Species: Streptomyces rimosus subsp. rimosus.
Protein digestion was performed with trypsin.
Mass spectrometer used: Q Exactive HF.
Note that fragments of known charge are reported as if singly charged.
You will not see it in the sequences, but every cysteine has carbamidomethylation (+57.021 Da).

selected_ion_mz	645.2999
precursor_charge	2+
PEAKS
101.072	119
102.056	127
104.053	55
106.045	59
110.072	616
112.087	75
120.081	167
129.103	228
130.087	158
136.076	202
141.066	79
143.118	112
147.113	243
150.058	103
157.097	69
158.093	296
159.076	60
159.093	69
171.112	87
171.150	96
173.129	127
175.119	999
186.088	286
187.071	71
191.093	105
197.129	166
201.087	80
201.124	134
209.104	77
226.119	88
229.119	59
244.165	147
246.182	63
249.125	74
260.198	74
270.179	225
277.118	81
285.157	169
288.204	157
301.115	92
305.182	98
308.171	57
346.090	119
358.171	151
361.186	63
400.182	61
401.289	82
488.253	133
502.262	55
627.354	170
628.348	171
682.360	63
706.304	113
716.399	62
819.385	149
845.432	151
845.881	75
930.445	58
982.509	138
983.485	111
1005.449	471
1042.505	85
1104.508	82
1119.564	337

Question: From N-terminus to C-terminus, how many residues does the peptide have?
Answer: Length: 12 residues.

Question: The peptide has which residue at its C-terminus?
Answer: Arginine, symbol R.

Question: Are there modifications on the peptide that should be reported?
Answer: No modifications to list.

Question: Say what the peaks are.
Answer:
175.119 y1 +R
361.186 y3 +AD
706.304 y6 +SEE
819.385 y7 +L
1005.449 y9 +GE
1104.508 y10 +V
186.088 b2 +NA
285.157 b3 +V
158.093 a2
102.056 immonium E
112.087 immonium R-NH3

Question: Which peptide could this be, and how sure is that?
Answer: NAVGELSEEADR
P(correct): 0.99

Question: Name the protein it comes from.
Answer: Phosphoribosyl transferase (SRIMR7_02095, A0ABY3YSG4), residues 178 to 189.

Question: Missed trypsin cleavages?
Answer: It has none.

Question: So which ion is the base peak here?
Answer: m/z 175.119 is labelled y1, which refers to the last residue (R), charge 1+.

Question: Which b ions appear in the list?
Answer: b2 and b3.